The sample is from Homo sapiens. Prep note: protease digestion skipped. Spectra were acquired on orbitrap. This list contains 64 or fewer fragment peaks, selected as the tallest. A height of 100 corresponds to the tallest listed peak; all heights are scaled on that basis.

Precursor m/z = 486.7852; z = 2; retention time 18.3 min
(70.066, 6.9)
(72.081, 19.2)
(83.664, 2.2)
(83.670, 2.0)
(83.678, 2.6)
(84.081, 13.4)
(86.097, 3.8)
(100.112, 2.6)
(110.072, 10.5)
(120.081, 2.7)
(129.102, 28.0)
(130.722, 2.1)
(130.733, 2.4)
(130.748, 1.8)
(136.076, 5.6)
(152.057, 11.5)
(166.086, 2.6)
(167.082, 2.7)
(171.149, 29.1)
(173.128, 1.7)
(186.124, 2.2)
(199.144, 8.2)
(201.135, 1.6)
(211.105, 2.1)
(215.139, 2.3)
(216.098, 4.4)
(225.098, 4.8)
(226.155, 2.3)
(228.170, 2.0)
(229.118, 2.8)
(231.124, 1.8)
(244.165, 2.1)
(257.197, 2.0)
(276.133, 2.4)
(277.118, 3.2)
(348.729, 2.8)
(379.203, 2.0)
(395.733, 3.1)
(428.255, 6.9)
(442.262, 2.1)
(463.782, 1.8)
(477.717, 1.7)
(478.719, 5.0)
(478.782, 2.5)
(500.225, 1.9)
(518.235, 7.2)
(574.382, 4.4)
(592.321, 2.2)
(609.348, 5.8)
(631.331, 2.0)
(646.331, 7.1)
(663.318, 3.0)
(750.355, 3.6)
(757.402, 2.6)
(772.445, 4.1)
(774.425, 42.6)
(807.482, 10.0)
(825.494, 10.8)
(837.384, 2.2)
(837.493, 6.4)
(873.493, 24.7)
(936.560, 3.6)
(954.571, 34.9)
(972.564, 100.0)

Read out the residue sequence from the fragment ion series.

The precursor has m/z 486.7852 and charge 2+, which gives a neutral mass of 971.556 Da.

y series, read from the C-terminus, starting from water plus a proton (19.018):
y1 166.086: +147.068 = F
y 518.235: +352.149 = a gap (residues unknown)
y 646.331: +128.096 = K
y 774.425: +128.094 = K
y 873.493: +99.068 = V
From the final y ion to the full peptide (MH+): 99.07 = V

The b ladder begins at 1.007 (a proton) and is read from the N-terminus:
b2 199.144: +198.137 = maybe V + V
b 807.482: +608.338 = a gap (residues unknown)
Spacing between the final b ion and MH+ minus water: 147.07 = F

From these steps alone: VVKK<gap 352.149>F.

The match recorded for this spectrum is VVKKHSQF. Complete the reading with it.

352.149: HSQ, 352.150 by calculation
Peptide mass: 971.555 Da (calculated).

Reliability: almost certain, 99%
Labelled peaks: 166.086 -> y(1) | 518.235 -> y(4) | 646.331 -> y(5) | 774.425 -> y(6) | 873.493 -> y(7) | 199.144 -> b(2) | 228.170 -> b(4)^2 | 807.482 -> b(7) | 276.133 -> y(2)-H2O | 277.118 -> y(2)-NH3 | 500.225 -> y(4)-H2O | 757.402 -> y(6)-NH3 | 379.203 -> y(6)-NH3^2 | 574.382 -> b(5)-H2O | 395.733 -> b(7)-NH3^2 | 171.149 -> a(2) | 972.564 -> precursor | 72.081 -> imm. V | 84.081 -> imm. K-NH3 | 110.072 -> imm. H | 120.081 -> imm. F